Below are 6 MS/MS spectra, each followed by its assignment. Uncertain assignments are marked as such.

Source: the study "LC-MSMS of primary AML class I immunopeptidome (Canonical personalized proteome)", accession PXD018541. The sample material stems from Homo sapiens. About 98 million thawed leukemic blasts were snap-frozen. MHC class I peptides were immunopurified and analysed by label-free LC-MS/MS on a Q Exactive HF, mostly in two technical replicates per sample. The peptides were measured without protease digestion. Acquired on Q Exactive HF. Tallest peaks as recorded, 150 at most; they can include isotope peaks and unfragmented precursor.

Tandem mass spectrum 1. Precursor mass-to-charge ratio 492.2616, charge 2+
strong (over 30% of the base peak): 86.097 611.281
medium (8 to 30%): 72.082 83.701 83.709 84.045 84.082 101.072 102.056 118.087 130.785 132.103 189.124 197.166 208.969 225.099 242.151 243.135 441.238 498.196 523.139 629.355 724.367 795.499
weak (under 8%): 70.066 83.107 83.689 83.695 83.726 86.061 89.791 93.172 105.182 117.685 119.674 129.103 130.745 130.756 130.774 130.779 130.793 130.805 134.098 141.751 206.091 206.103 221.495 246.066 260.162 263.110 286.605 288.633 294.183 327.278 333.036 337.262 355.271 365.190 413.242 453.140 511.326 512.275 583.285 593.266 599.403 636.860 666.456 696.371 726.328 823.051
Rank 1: SHSEGLLQI (strong)
Interpreted peaks:
y(1): 132.103
y(2): 260.162
b(2): 225.099
b(5): 498.196
b(6): 611.281
b(7): 724.367
y(2)-H2O: 242.151
y(2)-NH3: 243.135
b(6)-H2O: 593.266
a(6): 583.285
a(7): 696.371
int. EGLL: 413.242
Imm-E-H2O: 84.045
Imm-L/I: 86.097
Imm-Q: 101.072
Imm-E: 102.056

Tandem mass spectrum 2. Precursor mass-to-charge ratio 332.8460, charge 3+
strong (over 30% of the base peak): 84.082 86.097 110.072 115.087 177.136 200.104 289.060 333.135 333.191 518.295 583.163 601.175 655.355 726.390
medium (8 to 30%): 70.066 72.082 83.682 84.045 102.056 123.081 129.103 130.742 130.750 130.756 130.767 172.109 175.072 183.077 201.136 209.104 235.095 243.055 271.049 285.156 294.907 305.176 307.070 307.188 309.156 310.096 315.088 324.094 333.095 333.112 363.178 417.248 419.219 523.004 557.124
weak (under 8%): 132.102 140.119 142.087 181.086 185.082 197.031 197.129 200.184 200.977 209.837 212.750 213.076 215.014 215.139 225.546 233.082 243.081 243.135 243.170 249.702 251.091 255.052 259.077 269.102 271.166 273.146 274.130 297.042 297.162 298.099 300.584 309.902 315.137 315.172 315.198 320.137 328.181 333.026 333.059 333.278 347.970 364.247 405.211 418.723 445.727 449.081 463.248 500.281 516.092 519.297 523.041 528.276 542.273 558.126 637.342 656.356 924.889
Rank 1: AAQAHTREL (strong)
Interpreted peaks:
y(1): 132.102
y(3): 417.248
y(4): 518.295
y(5): 655.355
y(5)++: 328.181
y(6): 726.390
y(8)++: 463.248
y(2)-H2O: 243.135
y(4)-H2O: 500.281
y(5)-H2O: 637.342
y(7)-H2O++: 418.723
y(7)-NH3++: 419.219
a(2): 115.087
Imm-E-H2O: 84.045
Imm-L/I: 86.097
Imm-E: 102.056
Imm-H: 110.072
y(4) isotope: 519.297
y(5) isotope: 656.356

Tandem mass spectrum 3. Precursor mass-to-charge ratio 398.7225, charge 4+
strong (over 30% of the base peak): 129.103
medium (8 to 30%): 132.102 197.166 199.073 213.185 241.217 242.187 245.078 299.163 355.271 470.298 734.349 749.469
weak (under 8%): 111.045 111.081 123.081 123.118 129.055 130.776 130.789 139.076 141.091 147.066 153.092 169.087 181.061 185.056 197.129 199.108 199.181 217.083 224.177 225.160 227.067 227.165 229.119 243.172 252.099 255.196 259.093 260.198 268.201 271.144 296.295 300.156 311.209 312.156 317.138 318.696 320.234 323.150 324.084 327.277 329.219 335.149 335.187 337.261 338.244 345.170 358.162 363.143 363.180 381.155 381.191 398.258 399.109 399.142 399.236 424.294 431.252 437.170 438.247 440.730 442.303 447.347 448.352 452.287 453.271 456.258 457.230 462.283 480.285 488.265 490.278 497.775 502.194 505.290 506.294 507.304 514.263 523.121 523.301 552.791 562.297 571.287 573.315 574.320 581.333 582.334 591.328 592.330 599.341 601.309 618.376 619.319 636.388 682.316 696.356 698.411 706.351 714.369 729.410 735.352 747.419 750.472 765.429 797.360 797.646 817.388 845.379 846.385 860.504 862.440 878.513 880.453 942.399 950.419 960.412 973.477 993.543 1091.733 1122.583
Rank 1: KLLDEDEIRGYKL (very strong)
Interpreted peaks:
y(1): 132.102
y(2): 260.198
y(4): 480.285
y(5): 636.388
y(5)++: 318.696
y(6): 749.469
y(7): 878.513
y(8): 993.543
y(9): 1122.583
b(2): 242.187
b(3): 355.271
b(4): 470.298
b(5): 599.341
b(6): 714.369
y(2)-NH3: 243.172
y(7)-H2O: 860.504
y(8)-H2O++: 488.265
y(9)-H2O++: 552.791
b(2)-H2O: 224.177
b(2)-NH3: 225.160
b(3)-H2O: 337.261
b(3)-NH3: 338.244
b(4)-H2O: 452.287
b(4)-NH3: 453.271
b(5)-H2O: 581.333
b(6)-H2O: 696.356
a(3): 327.277
a(4): 442.303
int. LDE: 358.162
int. EIR: 399.236
int. EIRG: 456.258
int. IRGY: 490.278
int. RGYK: 505.290
int. DEIR: 514.263
int. RGYK isotope: 506.294
b(5)-H2O isotope: 582.334
y(6) isotope: 750.472

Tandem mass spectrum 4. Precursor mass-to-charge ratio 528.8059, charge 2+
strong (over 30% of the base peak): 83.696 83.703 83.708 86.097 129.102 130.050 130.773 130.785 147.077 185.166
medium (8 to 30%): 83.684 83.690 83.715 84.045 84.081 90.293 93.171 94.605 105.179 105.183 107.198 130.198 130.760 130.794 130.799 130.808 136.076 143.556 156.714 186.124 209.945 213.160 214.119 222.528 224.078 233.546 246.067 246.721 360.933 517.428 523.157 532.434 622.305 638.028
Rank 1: not identified

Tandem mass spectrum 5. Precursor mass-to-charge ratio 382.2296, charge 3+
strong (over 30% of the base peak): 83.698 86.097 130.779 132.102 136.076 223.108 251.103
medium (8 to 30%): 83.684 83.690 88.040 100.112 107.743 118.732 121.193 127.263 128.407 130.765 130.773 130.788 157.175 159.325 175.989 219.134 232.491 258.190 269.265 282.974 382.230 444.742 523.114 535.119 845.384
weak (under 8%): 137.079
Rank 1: no peptide assigned

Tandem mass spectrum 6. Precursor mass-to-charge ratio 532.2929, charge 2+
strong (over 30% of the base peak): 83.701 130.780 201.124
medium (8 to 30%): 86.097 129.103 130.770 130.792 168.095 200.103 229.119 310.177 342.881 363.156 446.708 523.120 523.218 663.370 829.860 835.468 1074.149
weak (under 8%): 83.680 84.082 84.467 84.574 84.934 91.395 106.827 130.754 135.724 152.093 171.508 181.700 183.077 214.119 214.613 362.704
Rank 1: no confident match